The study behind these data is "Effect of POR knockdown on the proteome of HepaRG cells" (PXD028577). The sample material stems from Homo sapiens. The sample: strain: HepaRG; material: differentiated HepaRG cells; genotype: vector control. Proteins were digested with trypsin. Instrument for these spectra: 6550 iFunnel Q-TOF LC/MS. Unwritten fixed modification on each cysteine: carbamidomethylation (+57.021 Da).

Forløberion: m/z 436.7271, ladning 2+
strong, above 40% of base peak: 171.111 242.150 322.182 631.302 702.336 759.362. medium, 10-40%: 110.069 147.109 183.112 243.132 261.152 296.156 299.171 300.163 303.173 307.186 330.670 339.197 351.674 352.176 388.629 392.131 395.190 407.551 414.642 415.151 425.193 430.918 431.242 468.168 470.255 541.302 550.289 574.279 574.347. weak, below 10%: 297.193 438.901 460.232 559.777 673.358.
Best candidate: LGAGGGSPEK, confident
Formula: C36H61N11O14 | Precursor mass error: -0.3 ppm | Explained intensity: 40% | Source protein: E3 ubiquitin-protein ligase CHIP (STUB1, Q9UNE7) | Location: 13-22 | Neutral mass: 871.440 Da
Fragment assignments: b2 171.111, b3 242.150, b4 299.171, y8^2 351.674, y4 460.232, y6 574.279, y7 631.302, y8 702.336, y9 759.362